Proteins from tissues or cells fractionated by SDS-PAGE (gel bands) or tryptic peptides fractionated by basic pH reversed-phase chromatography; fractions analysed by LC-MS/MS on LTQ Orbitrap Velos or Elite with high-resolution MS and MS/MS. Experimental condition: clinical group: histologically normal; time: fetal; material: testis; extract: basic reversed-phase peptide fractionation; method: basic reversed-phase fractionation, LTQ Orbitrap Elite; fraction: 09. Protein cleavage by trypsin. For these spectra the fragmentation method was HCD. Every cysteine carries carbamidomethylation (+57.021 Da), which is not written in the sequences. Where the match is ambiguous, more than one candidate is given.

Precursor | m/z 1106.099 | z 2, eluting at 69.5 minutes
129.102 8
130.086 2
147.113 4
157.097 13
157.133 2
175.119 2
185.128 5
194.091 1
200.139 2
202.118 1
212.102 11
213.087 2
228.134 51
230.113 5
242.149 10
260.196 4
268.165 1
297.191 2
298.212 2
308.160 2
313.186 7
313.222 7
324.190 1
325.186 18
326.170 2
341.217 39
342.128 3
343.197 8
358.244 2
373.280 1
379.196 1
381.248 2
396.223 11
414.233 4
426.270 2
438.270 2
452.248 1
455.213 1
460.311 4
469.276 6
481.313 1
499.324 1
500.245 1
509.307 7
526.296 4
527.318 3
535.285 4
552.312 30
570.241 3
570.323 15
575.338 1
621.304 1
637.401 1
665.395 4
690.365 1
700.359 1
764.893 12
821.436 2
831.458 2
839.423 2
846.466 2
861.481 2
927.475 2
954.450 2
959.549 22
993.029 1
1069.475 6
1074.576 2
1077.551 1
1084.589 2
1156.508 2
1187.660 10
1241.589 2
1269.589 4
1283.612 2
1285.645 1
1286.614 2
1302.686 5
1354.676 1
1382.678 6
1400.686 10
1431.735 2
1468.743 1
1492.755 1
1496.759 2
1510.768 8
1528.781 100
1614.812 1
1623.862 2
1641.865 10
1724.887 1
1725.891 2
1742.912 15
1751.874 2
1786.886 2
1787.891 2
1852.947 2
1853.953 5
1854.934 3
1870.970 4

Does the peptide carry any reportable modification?
Yes. What should be reported: carbamylation on the N-terminus.

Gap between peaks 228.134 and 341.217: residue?
The gap is 113.083, which matches leucine or isoleucine (L/I), residue mass 113.084.

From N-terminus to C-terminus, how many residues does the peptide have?
Residues: 19.

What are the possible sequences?
1. [Carbamyl]-LALQTIPEDLDLRDDSLLK (0.99)

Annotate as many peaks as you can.
129.102 → a1
130.086 → y1-NH3
147.113 → y1
157.097 → b1
157.133 → int. AL-CO
185.128 → int. AL
200.139 → a2
202.118 → int. QT-CO
212.102 → int. QT-H2O
228.134 → b2
230.113 → int. QT
242.149 → int. LQ
260.196 → y2
313.186 → int. ALQ
313.222 → a3
325.186 → int. LQT-H2O
341.217 → b3
342.128 → int. PED
343.197 → int. LQT
373.280 → y3
414.233 → int. ALQT
452.248 → b4-NH3
455.213 → int. IPED
460.311 → y4
469.276 → b4
500.245 → int. DLRD
552.312 → b5-H2O
570.241 → int. PEDLD
570.323 → b5
575.338 → y5
665.395 → b6-H2O
690.365 → y6
764.893 → y13++
821.436 → y14++
846.466 → y7
927.475 → y16-NH3++
959.549 → y8
1074.576 → y9
1187.660 → y10
1302.686 → y11
1431.735 → y12
1510.768 → y13-H2O
1528.781 → y13
1623.862 → y14-H2O
1641.865 → y14
1724.887 → y15-H2O
1725.891 → y15-NH3
1742.912 → y15
1751.874 → b15
1852.947 → y16-H2O
1853.953 → y16-NH3
1870.970 → y16

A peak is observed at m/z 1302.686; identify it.
m/z: 1302.686 | Ion: y11 | Description: the last 11 residues (DLDLRDDSLLK), charge 1+

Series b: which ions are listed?
b1, b2, b3, b4, b5 and b15.

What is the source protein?
Poly(A) polymerase alpha (PAPOLA, P51003), residues 173 to 191; it is shared, with other genes numbering 1.